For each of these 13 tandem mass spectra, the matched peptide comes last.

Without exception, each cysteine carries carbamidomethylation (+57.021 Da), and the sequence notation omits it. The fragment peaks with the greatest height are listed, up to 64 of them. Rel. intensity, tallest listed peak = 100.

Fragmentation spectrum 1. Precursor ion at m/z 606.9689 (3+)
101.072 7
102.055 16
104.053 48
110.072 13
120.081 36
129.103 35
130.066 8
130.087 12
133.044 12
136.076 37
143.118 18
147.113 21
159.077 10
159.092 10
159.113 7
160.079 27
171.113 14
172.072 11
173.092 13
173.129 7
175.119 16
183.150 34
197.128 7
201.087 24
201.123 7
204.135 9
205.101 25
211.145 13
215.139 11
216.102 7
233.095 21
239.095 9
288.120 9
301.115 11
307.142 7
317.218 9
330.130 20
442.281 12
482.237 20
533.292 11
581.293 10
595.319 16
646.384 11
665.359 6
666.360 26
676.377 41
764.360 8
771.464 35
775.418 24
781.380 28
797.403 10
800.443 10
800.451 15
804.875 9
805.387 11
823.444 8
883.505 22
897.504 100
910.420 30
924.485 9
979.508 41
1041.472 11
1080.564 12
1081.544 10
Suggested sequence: GASPPGSGGILMSSSESIGK [0.90]
Modified residues: none | Error: +1.1 ppm | Bonds covered: 5 of 19 | Source protein: MINDY4 N-terminal dimerisation domain-containing protein (TB927.1.4040, Q4GYH3) | Taxon: Trypanosoma brucei
Ion assignments:
101.072: a2
102.055: imm(E)
104.053: imm(M)
129.103: y1-18
130.087: y1-17
147.113: y1
159.113: y3^2+
204.135: y2
317.218: y3
533.292: y5
781.380: b10

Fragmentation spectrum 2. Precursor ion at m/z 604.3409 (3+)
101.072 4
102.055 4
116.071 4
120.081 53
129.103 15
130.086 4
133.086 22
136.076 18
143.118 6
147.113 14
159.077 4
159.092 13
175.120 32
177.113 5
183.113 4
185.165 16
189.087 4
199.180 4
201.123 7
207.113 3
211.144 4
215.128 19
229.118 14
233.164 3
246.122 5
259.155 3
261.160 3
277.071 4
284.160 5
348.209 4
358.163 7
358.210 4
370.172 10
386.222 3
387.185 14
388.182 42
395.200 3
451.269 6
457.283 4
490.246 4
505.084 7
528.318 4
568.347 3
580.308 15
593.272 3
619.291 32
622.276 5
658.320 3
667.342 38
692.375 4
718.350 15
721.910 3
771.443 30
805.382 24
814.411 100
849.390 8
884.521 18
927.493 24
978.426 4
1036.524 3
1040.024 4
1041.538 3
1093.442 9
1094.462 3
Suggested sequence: DKPLFVALIFSEIYR [0.99]
Modified residues: none | Error: -1.1 ppm | Bonds covered: 7 of 14 | Source protein: Dynein heavy chain, putative (Tb07.29K4.310, Q57VT8) | Taxon: Trypanosoma brucei
Ion assignments:
102.055: imm(E)
120.081: imm(F)
136.076: imm(Y)
175.120: y1
211.144: int PL
233.164: int LF-28
261.160: int LF
358.210: int PLF
386.222: b7^2+
451.269: y3
457.283: int PLFV
528.318: int PLFVA
580.308: y4
667.342: y5
771.443: b7
814.411: y6
884.521: b8
927.493: y7

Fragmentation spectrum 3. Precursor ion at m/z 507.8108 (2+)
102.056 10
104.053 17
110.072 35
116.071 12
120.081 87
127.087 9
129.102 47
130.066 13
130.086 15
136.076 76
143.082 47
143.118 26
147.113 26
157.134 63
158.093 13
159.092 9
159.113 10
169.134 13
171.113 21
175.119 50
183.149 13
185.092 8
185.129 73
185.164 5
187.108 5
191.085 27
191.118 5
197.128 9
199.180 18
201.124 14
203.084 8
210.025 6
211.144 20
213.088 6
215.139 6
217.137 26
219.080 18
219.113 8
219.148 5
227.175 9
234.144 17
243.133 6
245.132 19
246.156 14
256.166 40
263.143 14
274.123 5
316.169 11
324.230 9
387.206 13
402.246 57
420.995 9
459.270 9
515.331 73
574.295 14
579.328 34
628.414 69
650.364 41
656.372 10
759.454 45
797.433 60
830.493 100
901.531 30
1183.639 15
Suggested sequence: LAAMILGVAR [0.99]
Modified residues: none | Error: +1.5 ppm | Bonds covered: 8 of 9 | Source protein: DUF3456 domain-containing protein (Tb11.02.2840, Q385Q0) | Taxon: Trypanosoma brucei
Ion assignments:
104.053: imm(M)
143.082: int AA
143.118: int LG-28
157.134: a2
158.093: y1-17
171.113: int LG
175.119: y1
185.129: b2
199.180: int IL-28
203.084: int AM
217.137: int MI-28
227.175: int IL
245.132: int MI
246.156: y2
256.166: b3
274.123: int AAM
316.169: int AMI
387.206: b4
402.246: y4
515.331: y5
628.414: y6
759.454: y7
830.493: y8
901.531: y9

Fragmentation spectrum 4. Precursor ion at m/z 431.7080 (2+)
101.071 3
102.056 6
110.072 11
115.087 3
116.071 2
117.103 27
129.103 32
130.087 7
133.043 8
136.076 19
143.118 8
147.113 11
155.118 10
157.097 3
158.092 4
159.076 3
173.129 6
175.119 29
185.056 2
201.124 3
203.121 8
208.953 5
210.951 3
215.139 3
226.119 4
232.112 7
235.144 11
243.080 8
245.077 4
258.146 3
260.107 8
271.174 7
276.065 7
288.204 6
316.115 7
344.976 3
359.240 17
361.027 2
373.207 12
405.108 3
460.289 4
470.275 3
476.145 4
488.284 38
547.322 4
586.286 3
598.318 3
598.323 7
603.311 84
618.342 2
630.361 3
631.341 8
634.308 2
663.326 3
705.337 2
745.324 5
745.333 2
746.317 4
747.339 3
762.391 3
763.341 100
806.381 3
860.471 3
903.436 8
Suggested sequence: VCDEAIR [0.99]
Modified residues: only the fixed ones | Error: -0.0 ppm | Bonds covered: 6 of 6 | Source protein: Protein phosphatase 2C, putative (Tb06.28P18.780, Q585N1) | Taxon: Trypanosoma brucei
Ion assignments:
102.056: imm(E)
133.043: imm(C(cam))
158.092: y1-17
175.119: y1
232.112: a2
245.077: int DE
260.107: b2
271.174: y2-17
276.065: int CD
288.204: y2
316.115: int DEA
359.240: y3
405.108: int CDE
470.275: y4-18
476.145: int CDEA
488.284: y4
586.286: y5-17
603.311: y5
745.333: y6-18
746.317: y6-17
763.341: y6

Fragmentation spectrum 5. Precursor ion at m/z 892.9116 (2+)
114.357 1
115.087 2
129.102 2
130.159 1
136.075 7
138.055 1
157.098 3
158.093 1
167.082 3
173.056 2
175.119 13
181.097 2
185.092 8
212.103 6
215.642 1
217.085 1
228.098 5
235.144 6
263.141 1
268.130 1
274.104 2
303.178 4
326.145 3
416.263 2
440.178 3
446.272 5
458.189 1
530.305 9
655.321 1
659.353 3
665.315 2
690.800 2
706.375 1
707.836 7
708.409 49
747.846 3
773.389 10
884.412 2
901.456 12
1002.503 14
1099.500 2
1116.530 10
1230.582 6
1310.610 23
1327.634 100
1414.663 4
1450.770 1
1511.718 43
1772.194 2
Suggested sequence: DGTPSPNNTQNENLQR [0.99]
Modified residues: none | Error: +0.1 ppm | Bonds covered: 14 of 15 | Source protein: Kinesin, putative (Tb06.26G9.930, Q587A5) | Taxon: Trypanosoma brucei
Ion assignments:
157.098: int PS-28
158.093: y1-17
167.082: int PS-18
173.056: b2
175.119: y1
185.092: int PS
212.103: int PN
274.104: b3
303.178: y2
326.145: int PNN
416.263: y3
440.178: b5-18
458.189: b5
530.305: y4
655.321: y11-18^2+
659.353: y5
707.836: y12^2+
747.846: y13-17^2+
773.389: y6
901.456: y7
1002.503: y8
1116.530: y9
1230.582: y10
1310.610: y11-17
1327.634: y11
1414.663: y12
1511.718: y13

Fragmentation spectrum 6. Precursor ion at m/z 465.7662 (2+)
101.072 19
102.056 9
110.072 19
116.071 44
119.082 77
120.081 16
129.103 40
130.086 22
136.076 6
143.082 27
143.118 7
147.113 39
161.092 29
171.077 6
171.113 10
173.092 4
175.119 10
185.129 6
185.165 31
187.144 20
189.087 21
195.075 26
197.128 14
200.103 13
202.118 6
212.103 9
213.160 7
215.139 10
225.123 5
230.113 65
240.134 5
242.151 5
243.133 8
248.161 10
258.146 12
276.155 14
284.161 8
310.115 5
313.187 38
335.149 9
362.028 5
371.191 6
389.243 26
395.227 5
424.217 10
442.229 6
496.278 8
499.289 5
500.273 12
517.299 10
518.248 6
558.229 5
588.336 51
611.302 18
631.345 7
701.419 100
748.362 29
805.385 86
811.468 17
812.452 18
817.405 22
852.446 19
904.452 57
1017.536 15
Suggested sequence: TQLAQLEK [0.99]
Modified residues: none | Error: -0.4 ppm | Bonds covered: 6 of 7 | Source protein: 73 kDa paraflagellar rod protein (Tb03.26J7.510, Q580L2) | Taxon: Trypanosoma brucei
Ion assignments:
101.072: imm(Q)
102.056: imm(E)
129.103: y1-18
130.086: y1-17
147.113: y1
202.118: a2
212.103: b2-18
230.113: b2
258.146: y2-18
276.155: y2
313.187: int QLA
371.191: int QLE
389.243: y3
442.229: int AQLE
499.289: y4-18
500.273: y4-17
517.299: y4
588.336: y5
701.419: y6
811.468: y7-18
812.452: y7-17

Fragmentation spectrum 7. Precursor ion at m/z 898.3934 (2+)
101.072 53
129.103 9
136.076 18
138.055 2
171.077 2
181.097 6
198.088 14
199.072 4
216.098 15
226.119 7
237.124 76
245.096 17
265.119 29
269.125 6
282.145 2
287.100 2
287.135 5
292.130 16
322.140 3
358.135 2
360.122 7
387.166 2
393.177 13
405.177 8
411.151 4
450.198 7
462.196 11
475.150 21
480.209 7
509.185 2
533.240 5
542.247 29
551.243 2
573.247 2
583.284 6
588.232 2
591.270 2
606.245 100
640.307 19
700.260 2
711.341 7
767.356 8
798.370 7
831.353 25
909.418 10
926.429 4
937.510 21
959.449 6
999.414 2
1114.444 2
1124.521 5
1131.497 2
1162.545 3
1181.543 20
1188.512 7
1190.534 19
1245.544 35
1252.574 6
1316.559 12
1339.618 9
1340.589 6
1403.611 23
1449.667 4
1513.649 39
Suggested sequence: TYQSAGGGDKPQPM[+15.9949]DDL [0.99]
Modified residues: oxidation on M14 | Error: -0.4 ppm | Bonds covered: 10 of 16 | Source protein: Glucose-regulated protein 78, putative (Tb11.02.5450, Q384Q5) | Taxon: Trypanosoma brucei
Ion assignments:
101.072: imm(Q)
136.076: imm(Y)
198.088: int QS-18
216.098: int QS
226.119: int PQ
237.124: a2
245.096: int PM[+15.9949]
265.119: b2
269.125: int QSA-18
287.100: int GGGD
287.135: int QSA
292.130: int YQ
360.122: int PM[+15.9949]D
393.177: b3
450.198: int YQSA
462.196: b4-18
475.150: int PM[+15.9949]DD
480.209: b4
509.185: y4
533.240: b5-18
542.247: y5-64
551.243: b5
588.232: y5-18
606.245: y5
700.260: int PQPM[+15.9949]DD
767.356: y7-64
831.353: y7
959.449: y8
1124.521: y11-64
1131.497: y10
1162.545: a12
1181.543: y12-64
1188.512: y11
1190.534: b12
1245.544: y12
1252.574: y13-64
1316.559: y13
1339.618: y14-64
1403.611: y14
1513.649: y15-18

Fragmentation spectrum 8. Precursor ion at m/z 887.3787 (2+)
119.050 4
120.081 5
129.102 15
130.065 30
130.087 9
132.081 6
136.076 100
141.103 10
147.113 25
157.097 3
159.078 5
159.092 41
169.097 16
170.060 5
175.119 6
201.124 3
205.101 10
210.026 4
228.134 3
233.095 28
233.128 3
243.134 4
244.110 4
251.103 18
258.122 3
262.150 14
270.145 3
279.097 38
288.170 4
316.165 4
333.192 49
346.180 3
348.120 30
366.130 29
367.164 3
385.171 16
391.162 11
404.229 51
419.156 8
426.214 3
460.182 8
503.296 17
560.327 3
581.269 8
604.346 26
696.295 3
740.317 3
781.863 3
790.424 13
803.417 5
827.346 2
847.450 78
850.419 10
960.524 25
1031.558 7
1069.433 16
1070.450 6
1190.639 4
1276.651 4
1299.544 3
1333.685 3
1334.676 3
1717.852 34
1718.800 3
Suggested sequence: TMLEMVNQMDGFDSR [0.90]
Modified residues: none | Error: -5.8 ppm | Bonds covered: 8 of 14 | Source protein: Proteasome regulatory ATPase subunit 1 (Tb07.22O10.570, D6XKG7) | Taxon: Trypanosoma brucei
Ion assignments:
120.081: imm(F)
175.119: y1
205.101: a2
233.095: b2
262.150: y2
346.180: b3
581.269: y5
696.295: y6
1069.433: y9
1299.544: y11

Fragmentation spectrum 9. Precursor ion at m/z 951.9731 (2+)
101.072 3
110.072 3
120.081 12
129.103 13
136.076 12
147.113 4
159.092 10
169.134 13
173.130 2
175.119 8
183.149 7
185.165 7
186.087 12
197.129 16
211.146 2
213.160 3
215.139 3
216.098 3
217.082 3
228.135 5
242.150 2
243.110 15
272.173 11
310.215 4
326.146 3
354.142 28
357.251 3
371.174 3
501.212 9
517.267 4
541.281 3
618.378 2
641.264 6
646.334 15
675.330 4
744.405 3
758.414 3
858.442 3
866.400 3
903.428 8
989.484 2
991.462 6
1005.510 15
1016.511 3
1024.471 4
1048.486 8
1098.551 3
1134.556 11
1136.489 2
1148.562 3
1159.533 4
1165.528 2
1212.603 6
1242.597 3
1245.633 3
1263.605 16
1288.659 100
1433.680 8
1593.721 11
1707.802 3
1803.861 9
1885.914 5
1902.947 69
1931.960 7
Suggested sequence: VPLCGLEEFNVPEFPR [0.99]
Modified residues: only the fixed ones | Error: -1.5 ppm | Bonds covered: 11 of 15 | Source protein: Uncharacterized protein (Tb04.1H19.600, Q584F7) | Taxon: Trypanosoma brucei
Ion assignments:
120.081: imm(F)
169.134: a2
175.119: y1
197.129: b2
272.173: y2
310.215: b3
371.174: int PLC
541.281: int PLCGL
744.405: y6
858.442: y7
1005.510: y8
1134.556: y9
1159.533: b10
1263.605: y10
1433.680: y12
1593.721: y13
1803.861: y15
1902.947: precursor

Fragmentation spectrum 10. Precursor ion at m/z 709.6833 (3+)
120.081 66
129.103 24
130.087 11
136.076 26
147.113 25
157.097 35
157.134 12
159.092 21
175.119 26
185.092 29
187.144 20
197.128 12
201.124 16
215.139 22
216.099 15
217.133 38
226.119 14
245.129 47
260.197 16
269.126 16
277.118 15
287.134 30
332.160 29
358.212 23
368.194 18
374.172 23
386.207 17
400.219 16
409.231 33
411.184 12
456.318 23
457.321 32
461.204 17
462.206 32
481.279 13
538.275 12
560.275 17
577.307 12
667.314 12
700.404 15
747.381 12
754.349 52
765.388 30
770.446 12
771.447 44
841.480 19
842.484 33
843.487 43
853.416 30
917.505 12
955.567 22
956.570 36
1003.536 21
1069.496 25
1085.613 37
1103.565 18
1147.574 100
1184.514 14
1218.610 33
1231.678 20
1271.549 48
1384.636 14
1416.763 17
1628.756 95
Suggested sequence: VGGTAIPFLSDSEVSEEPHR [0.99]
Modified residues: none | Error: +0.0 ppm | Bonds covered: 13 of 19 | Source protein: DNA-damage inducible protein DDI1-like protein (Tb09.160.2990, Q38FA2) | Taxon: Trypanosoma brucei
Ion assignments:
120.081: imm(F)
129.103: a2
157.097: b2
175.119: y1
216.099: int GGT
287.134: int GGTA
358.212: a5
368.194: b5-18
386.207: b5
409.231: y3
481.279: b6-18
538.275: y4
560.275: int PFLSD
667.314: y5
754.349: y6
853.416: y7
1069.496: y9
1184.514: y10
1271.549: y11
1384.636: y12
1628.756: y14

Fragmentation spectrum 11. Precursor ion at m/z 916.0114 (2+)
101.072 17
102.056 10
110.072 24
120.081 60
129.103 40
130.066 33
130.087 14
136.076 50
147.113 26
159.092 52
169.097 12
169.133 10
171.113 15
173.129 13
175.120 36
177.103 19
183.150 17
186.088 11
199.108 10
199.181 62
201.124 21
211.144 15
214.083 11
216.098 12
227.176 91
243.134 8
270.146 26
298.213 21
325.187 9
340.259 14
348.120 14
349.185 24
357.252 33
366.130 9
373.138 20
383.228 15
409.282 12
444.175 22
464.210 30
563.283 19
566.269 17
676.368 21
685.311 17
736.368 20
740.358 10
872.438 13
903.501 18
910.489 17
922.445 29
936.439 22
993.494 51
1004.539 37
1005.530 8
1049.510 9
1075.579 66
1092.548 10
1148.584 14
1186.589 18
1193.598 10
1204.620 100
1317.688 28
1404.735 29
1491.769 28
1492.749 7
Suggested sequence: LLLSSIEATNLLVDSSR [0.99]
Modified residues: none | Error: -0.9 ppm | Bonds covered: 12 of 16 | Source protein: Uncharacterized protein (Tb05.3C6.690, Q582B7) | Taxon: Trypanosoma brucei
Ion assignments:
102.056: imm(E)
173.129: int LS-28
175.120: y1
199.181: a2
201.124: int LS
216.098: int TN
227.176: b2
243.134: int IE
340.259: b3
349.185: y3
409.282: b4-18
464.210: y4
563.283: y5
676.368: y6
903.501: y8
1004.539: y9
1075.579: y10
1204.620: y11
1404.735: y13
1491.769: y14

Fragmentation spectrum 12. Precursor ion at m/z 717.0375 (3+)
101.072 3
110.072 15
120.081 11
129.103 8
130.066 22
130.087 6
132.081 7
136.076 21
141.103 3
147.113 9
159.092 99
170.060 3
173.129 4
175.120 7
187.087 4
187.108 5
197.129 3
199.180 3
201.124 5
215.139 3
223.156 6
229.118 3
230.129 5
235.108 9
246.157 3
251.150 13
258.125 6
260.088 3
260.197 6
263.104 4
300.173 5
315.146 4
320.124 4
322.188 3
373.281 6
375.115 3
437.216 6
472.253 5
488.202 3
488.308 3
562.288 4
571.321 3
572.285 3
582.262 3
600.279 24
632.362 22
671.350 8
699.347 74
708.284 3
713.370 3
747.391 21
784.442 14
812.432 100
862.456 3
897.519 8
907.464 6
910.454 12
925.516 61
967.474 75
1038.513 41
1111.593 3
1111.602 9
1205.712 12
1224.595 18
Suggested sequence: HLADYVLIWAGYDGSDLLK [0.99]
Modified residues: none | Error: +0.7 ppm | Bonds covered: 16 of 18 | Source protein: dolichyl-diphosphooligosaccharide--protein glycotransferase (Tb05.28F8.500, Q57W35) | Taxon: Trypanosoma brucei
Ion assignments:
110.072: imm(H)
129.103: y1-18
130.087: y1-17
136.076: imm(Y)
147.113: y1
159.092: imm(W)
201.124: int DL-28
223.156: a2
229.118: int DL
230.129: int WA-28
251.150: b2
258.125: int WA
260.088: int DGS
260.197: y2
300.173: int IW
315.146: int WAG
322.188: b3
373.281: y3
375.115: int DGSD
437.216: b4
488.308: y4
572.285: a5
600.279: b5
632.362: y6
671.350: a6
699.347: b6
747.391: y7
784.442: a7
812.432: b7
897.519: a8
910.454: y8
925.516: b8
967.474: y9
1038.513: y10
1111.593: b9
1224.595: y11

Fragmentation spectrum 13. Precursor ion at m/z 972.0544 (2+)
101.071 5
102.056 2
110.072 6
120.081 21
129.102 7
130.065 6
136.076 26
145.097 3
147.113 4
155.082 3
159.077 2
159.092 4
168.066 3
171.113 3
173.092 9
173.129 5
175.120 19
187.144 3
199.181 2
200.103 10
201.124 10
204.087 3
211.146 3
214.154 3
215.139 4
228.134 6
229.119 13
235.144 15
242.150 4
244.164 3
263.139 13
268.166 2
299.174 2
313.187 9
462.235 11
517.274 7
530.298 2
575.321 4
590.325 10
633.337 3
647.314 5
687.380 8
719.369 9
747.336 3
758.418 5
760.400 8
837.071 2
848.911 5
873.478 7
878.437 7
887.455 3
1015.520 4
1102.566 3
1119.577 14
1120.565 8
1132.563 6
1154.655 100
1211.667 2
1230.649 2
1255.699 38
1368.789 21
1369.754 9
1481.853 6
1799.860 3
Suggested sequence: YVAQLLTPALIIAETNGR [0.99]
Modified residues: none | Error: +2.8 ppm | Bonds covered: 9 of 17 | Source protein: RuvB-like helicase (Tb04.2L9.390, Q581V4) | Taxon: Trypanosoma brucei
Ion assignments:
101.071: imm(Q)
102.056: imm(E)
136.076: imm(Y)
171.113: int VA
175.120: y1
187.144: int LT-28
200.103: int AQ
214.154: int QL-28
215.139: int LT
235.144: a2
242.150: int QL
263.139: b2
299.174: int VAQ
313.187: int AQL
462.235: b4
575.321: b5
647.314: y6
760.400: y7
873.478: y8
1154.655: y11
1255.699: y12
1368.789: y13
1481.853: y14

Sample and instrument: Material from Trypanosoma brucei was analysed. Protease for the digest: trypsin. MS instrument: Q Exactive. Fragment peaks have been charge-reduced to 1+ wherever their charge could be determined.